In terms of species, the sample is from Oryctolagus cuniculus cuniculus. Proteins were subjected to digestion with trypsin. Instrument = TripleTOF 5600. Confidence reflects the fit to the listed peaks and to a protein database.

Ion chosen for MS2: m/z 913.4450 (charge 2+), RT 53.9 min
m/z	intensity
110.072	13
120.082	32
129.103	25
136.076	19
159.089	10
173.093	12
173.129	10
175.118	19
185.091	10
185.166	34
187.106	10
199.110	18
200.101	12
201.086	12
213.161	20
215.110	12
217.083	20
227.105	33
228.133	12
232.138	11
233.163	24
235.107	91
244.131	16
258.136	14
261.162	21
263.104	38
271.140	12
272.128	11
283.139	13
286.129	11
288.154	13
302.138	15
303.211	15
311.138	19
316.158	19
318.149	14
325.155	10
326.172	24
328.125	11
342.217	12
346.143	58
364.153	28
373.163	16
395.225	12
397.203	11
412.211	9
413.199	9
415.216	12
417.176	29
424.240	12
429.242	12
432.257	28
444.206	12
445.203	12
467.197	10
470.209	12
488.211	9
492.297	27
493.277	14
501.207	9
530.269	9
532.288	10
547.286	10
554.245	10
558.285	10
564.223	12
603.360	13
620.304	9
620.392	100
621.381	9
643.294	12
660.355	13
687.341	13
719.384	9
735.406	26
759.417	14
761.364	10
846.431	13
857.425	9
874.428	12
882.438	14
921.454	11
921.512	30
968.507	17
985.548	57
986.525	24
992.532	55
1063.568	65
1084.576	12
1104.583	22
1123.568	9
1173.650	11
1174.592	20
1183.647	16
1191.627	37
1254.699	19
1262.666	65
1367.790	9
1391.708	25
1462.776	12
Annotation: 175.118 (y1+), 232.138 (y2+), 492.297 (y4+), 620.392 (y5+), 735.406 (y6+), 921.512 (y7+), 992.532 (y8+), 1063.568 (y9+), 532.288 (y9++), 1191.627 (y10+), 1262.666 (y11+), 1391.708 (y12+), 263.104 (b2+), 364.153 (b3+), 564.223 (b5+), 215.110 (y2-NH3+), 603.360 (y5-NH3+), 1174.592 (y10-NH3+), 687.341 (y12-H2O++), 346.143 (b3-H2O+), 417.176 (b4-H2O+), 235.107 (a2+), 173.093 (internal TA), 200.101 (internal AQ), 201.086 (internal AE), 233.163 (internal FL-CO), 244.131 (internal DK), 261.162 (internal FL), 271.140 (internal AQA), 120.082 (immonium F), 159.089 (immonium W)
Candidate peptides:
1) DFTAEAQAAWDKFLGR (confidence 99%)
Modified residues: none | Bond coverage: 13 of 15